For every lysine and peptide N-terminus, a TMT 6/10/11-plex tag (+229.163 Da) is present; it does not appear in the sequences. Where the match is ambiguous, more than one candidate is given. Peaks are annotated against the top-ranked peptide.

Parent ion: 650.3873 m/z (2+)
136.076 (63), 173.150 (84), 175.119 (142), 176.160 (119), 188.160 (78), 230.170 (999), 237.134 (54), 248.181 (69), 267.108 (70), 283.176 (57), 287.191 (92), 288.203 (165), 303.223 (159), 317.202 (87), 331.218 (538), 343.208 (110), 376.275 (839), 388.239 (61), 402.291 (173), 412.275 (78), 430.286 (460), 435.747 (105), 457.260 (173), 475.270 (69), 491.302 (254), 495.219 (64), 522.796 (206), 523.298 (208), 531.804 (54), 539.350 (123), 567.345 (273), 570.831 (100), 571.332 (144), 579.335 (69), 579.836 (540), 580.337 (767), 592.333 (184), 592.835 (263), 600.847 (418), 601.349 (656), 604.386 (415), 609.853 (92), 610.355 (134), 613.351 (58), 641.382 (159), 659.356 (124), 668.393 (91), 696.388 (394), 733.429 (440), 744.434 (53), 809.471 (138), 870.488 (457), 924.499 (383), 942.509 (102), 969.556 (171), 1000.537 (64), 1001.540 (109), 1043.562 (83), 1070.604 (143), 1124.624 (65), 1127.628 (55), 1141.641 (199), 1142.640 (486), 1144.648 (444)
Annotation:
376.275	y(1)
491.302	y(2)
604.386	y(3)
733.429	y(4)
870.488	y(5)
435.747	y(5)++
969.556	y(6)
331.218	b(1)
430.286	b(2)
567.345	b(3)
696.388	b(4)
809.471	b(5)
924.499	b(6)
412.275	b(2)-H2O
303.223	a(1)
402.291	a(2)
539.350	a(3)
668.393	a(4)
641.382	parent-H2O++
495.219	internal HELD
230.170	tag ion
Ranking:
1) TVHELDK: 99%
PTMs: only the fixed ones; Elemental formula: C52[13C]8H100N12[15N]2O17; Error: +0.0 ppm; Matched intensity: 48%; Backbone bonds with an ion: 6 of 6; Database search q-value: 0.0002; Protein match: Paramyosin, long form (Prm, P35415); Location: 413-419; Order taken from the database: none

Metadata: Origin (species): Drosophila melanogaster. Sample details: run type: fraction series; strain: w1118; material: thorax (skeletal muscle), male; mixed conditions: age 1 week and 8 weeks; fraction: 11. Enzyme used for proteolysis: trypsin. MS2 spectra: HCD, acquired on Orbitrap Fusion.